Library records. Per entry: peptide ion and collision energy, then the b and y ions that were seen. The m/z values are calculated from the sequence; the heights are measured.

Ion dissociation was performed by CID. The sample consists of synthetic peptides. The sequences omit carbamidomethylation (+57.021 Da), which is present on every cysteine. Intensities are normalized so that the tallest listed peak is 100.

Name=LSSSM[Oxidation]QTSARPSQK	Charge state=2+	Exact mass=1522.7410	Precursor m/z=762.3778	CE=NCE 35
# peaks
275.171 ... 3 (y2)
288.155 ... 1 (b3)
362.203 ... 6 (y3)
375.187 ... 4 (b4)
387.217 ... 1 (y7++)
437.741 ... 1 (y8++)
459.256 ... 82 (y4)
501.770 ... 6 (y9++)
522.223 ... 2 (b5)
533.253 ... 2 (b10++)
575.288 ... 13 (y10++)
581.780 ... 5 (b11++)
615.357 ... 55 (y5)
618.804 ... 10 (y11++)
625.296 ... 4 (b12++)
650.281 ... 5 (b6)
662.320 ... 75 (y12++)
686.394 ... 24 (y6)
689.325 ... 30 (b13++)
705.836 ... 57 (y13++)
751.329 ... 9 (b7)
773.426 ... 50 (y7)
838.361 ... 7 (b8)
874.474 ... 45 (y8)
909.398 ... 8 (b9)
1002.533 ... 51 (y9)
1065.499 ... 100 (b10)
1149.568 ... 6 (y10)
1236.600 ... 3 (y11)
1249.584 ... 10 (b12)
1323.632 ... 3 (y12)
1377.643 ... 7 (b13)
1410.664 ... 1 (y13)
//

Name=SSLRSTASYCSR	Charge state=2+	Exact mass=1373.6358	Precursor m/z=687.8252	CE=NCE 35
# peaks
262.151 ... 3 (y2)
288.155 ... 5 (b3)
316.672 ... 1 (b6++)
372.161 ... 2 (y6++)
422.182 ... 15 (y3)
444.257 ... 25 (b4)
466.201 ... 5 (y8++)
477.238 ... 4 (b9++)
531.289 ... 20 (b5)
544.251 ... 13 (y9++)
557.253 ... 10 (b10++)
585.245 ... 29 (y4)
600.769 ... 15 (b11++)
600.793 ... 15 (y10++)
632.336 ... 17 (b6)
644.309 ... 22 (y11++)
672.277 ... 100 (y5)
703.373 ... 14 (b7)
743.314 ... 22 (y6)
790.405 ... 17 (b8)
844.362 ... 40 (y7)
931.394 ... 81 (y8)
953.469 ... 34 (b9)
1113.499 ... 18 (b10)
1200.531 ... 19 (b11)
1200.579 ... 19 (y10)
//

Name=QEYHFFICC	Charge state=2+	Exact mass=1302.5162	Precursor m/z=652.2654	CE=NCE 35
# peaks
258.108 ... 1 (b2)
339.079 ... 81 (y2)
353.153 ... 1 (b5++)
421.172 ... 2 (b3)
426.687 ... 1 (b6++)
442.183 ... 1 (y6++)
452.163 ... 27 (y3)
483.229 ... 1 (b7++)
558.231 ... 4 (b4)
563.245 ... 16 (b8++)
588.236 ... 2 (y8++)
599.232 ... 11 (y4)
705.299 ... 6 (b5)
746.300 ... 6 (y5)
852.367 ... 27 (b6)
883.359 ... 3 (y6)
965.452 ... 100 (b7)
1046.422 ... 7 (y7)
1125.482 ... 44 (b8)
1175.465 ... 1 (y8)
//

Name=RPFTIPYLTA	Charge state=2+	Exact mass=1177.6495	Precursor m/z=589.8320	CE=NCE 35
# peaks
191.103 ... 12 (y2)
254.161 ... 1 (b2)
304.187 ... 3 (y3)
356.711 ... 1 (b6++)
401.230 ... 1 (b3)
438.242 ... 2 (b7++)
467.250 ... 1 (y4)
494.784 ... 26 (b8++)
502.277 ... 2 (b4)
545.308 ... 100 (b9++)
564.303 ... 33 (y5)
615.361 ... 33 (b5)
677.387 ... 1 (y6)
712.414 ... 1 (b6)
778.435 ... 1 (y7)
875.477 ... 9 (b7)
925.503 ... 1 (y8)
988.561 ... 45 (b8)
1089.609 ... 1 (b9)
//

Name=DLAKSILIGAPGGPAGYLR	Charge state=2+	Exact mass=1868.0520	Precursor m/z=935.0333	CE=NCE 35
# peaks
288.203 ... 1 (y2)
300.155 ... 2 (b3)
428.250 ... 4 (b4)
444.240 ... 1 (y9++)
451.266 ... 1 (y3)
456.282 ... 1 (b9++)
508.270 ... 3 (y11++)
508.288 ... 3 (y4)
515.282 ... 4 (b5)
540.327 ... 1 (b11++)
597.348 ... 1 (b13++)
621.354 ... 1 (y13++)
628.366 ... 7 (b6)
676.378 ... 5 (y6)
721.412 ... 2 (y15++)
733.399 ... 5 (y7)
741.451 ... 12 (b7)
785.459 ... 7 (y16++)
790.421 ... 4 (y8)
791.435 ... 3 (b17++)
854.535 ... 40 (b8)
887.473 ... 100 (y9)
911.556 ... 14 (b9)
958.510 ... 26 (y10)
982.593 ... 40 (b10)
1015.532 ... 93 (y11)
1079.646 ... 1 (b11)
1128.616 ... 34 (y12)
1136.667 ... 1 (b12)
1193.689 ... 2 (b13)
1241.700 ... 25 (y13)
1290.742 ... 1 (b14)
1354.784 ... 8 (y14)
1361.779 ... 3 (b15)
1441.816 ... 13 (y15)
1581.864 ... 1 (b17)
1640.948 ... 1 (y17)
1694.948 ... 4 (b18)
//

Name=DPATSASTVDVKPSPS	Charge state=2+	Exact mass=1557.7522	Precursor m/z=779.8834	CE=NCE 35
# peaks
284.124 ... 5 (b3)
290.135 ... 2 (y3)
385.172 ... 10 (b4)
387.187 ... 21 (y4)
414.727 ... 1 (y8++)
465.251 ... 1 (y9++)
472.204 ... 4 (b5)
515.282 ... 100 (y5)
543.241 ... 23 (b6)
544.285 ... 4 (y11++)
614.351 ... 37 (y6)
630.273 ... 17 (b7)
635.320 ... 1 (b13++)
638.325 ... 6 (y13++)
722.370 ... 6 (y15++)
729.378 ... 73 (y7)
731.321 ... 14 (b8)
828.446 ... 32 (y8)
830.389 ... 28 (b9)
929.494 ... 27 (y9)
945.416 ... 24 (b10)
1016.526 ... 55 (y10)
1044.484 ... 87 (b11)
1087.563 ... 21 (y11)
1172.579 ... 25 (b12)
1174.595 ... 30 (y12)
1269.632 ... 1 (b13)
1275.643 ... 11 (y13)
1346.680 ... 2 (y14)
1356.664 ... 17 (b14)
1443.733 ... 1 (y15)
//

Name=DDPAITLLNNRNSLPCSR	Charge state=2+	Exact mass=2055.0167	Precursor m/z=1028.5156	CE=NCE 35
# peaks
328.114 ... 1 (b3)
399.151 ... 1 (b4)
422.182 ... 1 (y3)
512.235 ... 1 (b5)
519.234 ... 1 (y4)
552.272 ... 1 (y9++)
609.294 ... 1 (y10++)
612.323 ... 1 (b11++)
613.283 ... 1 (b6)
632.318 ... 1 (y5)
669.344 ... 1 (b12++)
719.350 ... 1 (y6)
722.378 ... 1 (y12++)
726.367 ... 1 (b7)
769.402 ... 1 (b14++)
772.902 ... 1 (y13++)
829.444 ... 1 (y14++)
833.393 ... 1 (y7)
839.451 ... 1 (b8)
864.962 ... 1 (y15++)
913.489 ... 100 (y16++)
941.460 ... 1 (b17++)
953.494 ... 1 (b9)
971.002 ... 6 (y17++)
989.495 ... 1 (y8)
1067.537 ... 1 (b10)
1103.537 ... 1 (y9)
1217.580 ... 1 (y10)
1223.638 ... 1 (b11)
1330.664 ... 1 (y11)
1337.681 ... 1 (b12)
1424.713 ... 1 (b13)
1537.797 ... 1 (b14)
1544.796 ... 1 (y13)
1634.850 ... 1 (b15)
1794.880 ... 1 (b16)
1825.970 ... 1 (y16)
1881.912 ... 1 (b17)
//

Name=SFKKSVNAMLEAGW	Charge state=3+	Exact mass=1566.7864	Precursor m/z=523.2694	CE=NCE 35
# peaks
182.105 ... 1 (b3++)
205.097 ... 17 (y1)
235.108 ... 1 (b2)
246.152 ... 1 (b4++)
262.119 ... 13 (y2)
289.668 ... 1 (b5++)
333.156 ... 6 (y3)
339.203 ... 1 (b6++)
363.203 ... 1 (b3)
396.224 ... 1 (b7++)
431.743 ... 1 (b8++)
462.198 ... 2 (y4)
491.298 ... 1 (b4)
497.263 ... 1 (b9++)
553.805 ... 4 (b10++)
575.282 ... 1 (y5)
578.330 ... 1 (b5)
603.303 ... 1 (y11++)
618.326 ... 18 (b11++)
653.845 ... 39 (b12++)
667.350 ... 1 (y12++)
677.398 ... 1 (b6)
682.356 ... 100 (b13++)
706.323 ... 1 (y6)
777.360 ... 1 (y7)
791.441 ... 1 (b7)
862.478 ... 1 (b8)
891.403 ... 1 (y8)
990.471 ... 1 (y9)
993.519 ... 1 (b9)
1235.645 ... 1 (b11)
//

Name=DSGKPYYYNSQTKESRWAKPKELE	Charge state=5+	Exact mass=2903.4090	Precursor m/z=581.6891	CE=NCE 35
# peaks
203.066 ... 6 (b2)
243.121 ... 1 (b5++)
248.481 ... 1 (y6+++)
260.088 ... 1 (b3)
261.145 ... 3 (y2)
272.160 ... 1 (y7+++)
308.171 ... 1 (y5++)
324.653 ... 1 (b6++)
334.187 ... 1 (y8+++)
372.219 ... 1 (y6++)
386.221 ... 1 (y9+++)
388.183 ... 1 (b4)
390.187 ... 1 (y3)
406.185 ... 4 (b7++)
415.231 ... 11 (y10+++)
458.245 ... 1 (y11+++)
485.235 ... 1 (b5)
487.716 ... 3 (b8++)
518.282 ... 1 (y4)
534.626 ... 4 (y13+++)
544.738 ... 2 (b9++)
554.586 ... 2 (b14+++)
577.313 ... 1 (y14+++)
583.597 ... 1 (b15+++)
588.254 ... 1 (b10++)
606.323 ... 27 (y15+++)
615.335 ... 4 (y5)
622.343 ... 8 (y10++)
635.631 ... 1 (b16+++)
648.299 ... 15 (b6)
686.865 ... 2 (y11++)
697.657 ... 1 (b17+++)
698.692 ... 100 (y17+++)
702.807 ... 3 (b12++)
721.336 ... 2 (b18+++)
743.430 ... 2 (y6)
750.912 ... 3 (y12++)
766.854 ... 6 (b13++)
796.385 ... 1 (b20+++)
801.436 ... 2 (y13++)
807.401 ... 6 (y19+++)
811.362 ... 13 (b7)
814.467 ... 1 (y7)
831.376 ... 4 (b14++)
839.752 ... 62 (y20+++)
865.465 ... 1 (y14++)
882.450 ... 1 (y21+++)
901.457 ... 1 (y22+++)
908.981 ... 2 (y15++)
930.468 ... 1 (y23+++)
952.942 ... 1 (b16++)
966.003 ... 1 (y16++)
974.425 ... 1 (b8)
1000.546 ... 1 (y8)
1047.534 ... 1 (y17++)
1088.468 ... 1 (b9)
1145.548 ... 1 (b19++)
1194.074 ... 1 (b20++)
1404.607 ... 1 (b12)
//

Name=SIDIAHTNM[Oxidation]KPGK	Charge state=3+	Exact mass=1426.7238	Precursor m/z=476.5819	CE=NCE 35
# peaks
147.113 ... 1 (y1)
201.123 ... 5 (b2)
204.134 ... 1 (y2)
215.145 ... 1 (y4++)
288.662 ... 1 (y5++)
301.187 ... 1 (y3)
316.150 ... 2 (b3)
319.169 ... 1 (b6++)
369.693 ... 1 (b7++)
396.208 ... 1 (y7++)
426.714 ... 1 (b8++)
429.234 ... 1 (b4)
429.282 ... 1 (y4)
464.737 ... 3 (y8++)
500.232 ... 5 (b9++)
500.256 ... 5 (y9++)
500.271 ... 5 (b5)
556.798 ... 3 (y10++)
564.279 ... 1 (b10++)
576.317 ... 1 (y5)
614.311 ... 100 (y11++)
637.330 ... 1 (b6)
641.316 ... 1 (b12++)
670.853 ... 1 (y12++)
690.360 ... 1 (y6)
738.378 ... 1 (b7)
791.408 ... 1 (y7)
928.467 ... 1 (y8)
999.456 ... 1 (b9)
999.504 ... 1 (y9)
//

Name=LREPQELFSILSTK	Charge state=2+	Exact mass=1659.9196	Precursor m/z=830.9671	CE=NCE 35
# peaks
248.160 ... 7 (y2)
270.192 ... 9 (b2)
335.193 ... 34 (y3)
398.234 ... 2 (y7++)
399.235 ... 22 (b3)
433.740 ... 7 (b7++)
448.277 ... 36 (y4)
496.288 ... 4 (b4)
507.274 ... 6 (b8++)
519.297 ... 6 (y9++)
550.790 ... 12 (b9++)
561.361 ... 16 (y5)
583.327 ... 5 (y10++)
607.332 ... 10 (b10++)
624.346 ... 17 (b5)
631.853 ... 7 (y11++)
648.393 ... 43 (y6)
663.874 ... 14 (b11++)
696.374 ... 30 (y12++)
707.390 ... 11 (b12++)
753.389 ... 57 (b6)
757.914 ... 14 (b13++)
774.425 ... 22 (y13++)
795.461 ... 40 (y7)
866.473 ... 40 (b7)
908.545 ... 35 (y8)
1013.541 ... 53 (b8)
1037.588 ... 12 (y9)
1100.573 ... 40 (b9)
1165.646 ... 3 (y10)
1213.658 ... 91 (b10)
1262.699 ... 41 (y11)
1326.742 ... 100 (b11)
1391.742 ... 16 (y12)
1413.774 ... 39 (b12)
1514.821 ... 25 (b13)
//

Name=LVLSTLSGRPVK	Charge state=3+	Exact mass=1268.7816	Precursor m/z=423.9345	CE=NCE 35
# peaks
147.113 ... 1 (y1)
172.121 ... 1 (y3++)
213.160 ... 100 (b2)
246.181 ... 1 (y2)
250.171 ... 1 (y4++)
278.682 ... 1 (y5++)
322.198 ... 3 (y6++)
326.244 ... 10 (b3)
343.234 ... 1 (y3)
378.740 ... 3 (y7++)
413.276 ... 2 (b4)
429.264 ... 4 (y8++)
514.324 ... 1 (b5)
556.357 ... 1 (y5)
562.345 ... 1 (b11++)
578.856 ... 30 (y11++)
627.408 ... 1 (b6)
643.389 ... 3 (y6)
714.440 ... 1 (b7)
756.473 ... 1 (y7)
771.461 ... 1 (b8)
857.520 ... 1 (y8)
927.562 ... 1 (b9)
944.552 ... 1 (y9)
//

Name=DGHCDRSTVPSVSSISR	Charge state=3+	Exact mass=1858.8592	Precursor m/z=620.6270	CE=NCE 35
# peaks
175.119 ... 1 (y1)
188.121 ... 1 (y3++)
235.576 ... 1 (b4++)
262.151 ... 2 (y2)
275.153 ... 1 (y5++)
293.090 ... 1 (b5++)
310.115 ... 3 (b3)
368.203 ... 2 (y7++)
371.140 ... 3 (b6++)
375.235 ... 3 (y3)
414.656 ... 2 (b7++)
416.730 ... 94 (y8++)
462.267 ... 8 (y4)
465.180 ... 32 (b8++)
466.264 ... 6 (y9++)
470.145 ... 4 (b4)
514.714 ... 83 (b9++)
516.788 ... 2 (y10++)
549.299 ... 26 (y5)
560.304 ... 3 (y11++)
563.241 ... 64 (b10++)
585.172 ... 10 (b5)
606.757 ... 10 (b11++)
638.354 ... 6 (y12++)
648.367 ... 18 (y6)
656.291 ... 6 (b12++)
695.868 ... 9 (y13++)
699.807 ... 3 (b13++)
735.400 ... 19 (y7)
741.273 ... 3 (b6)
743.323 ... 10 (b14++)
775.883 ... 26 (y14++)
832.452 ... 100 (y8)
843.381 ... 9 (b16++)
844.413 ... 3 (y15++)
929.353 ... 5 (b8)
931.521 ... 4 (y9)
1028.421 ... 44 (b9)
1032.568 ... 1 (y10)
1119.600 ... 1 (y11)
1212.506 ... 1 (b11)
1275.702 ... 1 (y12)
1390.729 ... 1 (y13)
//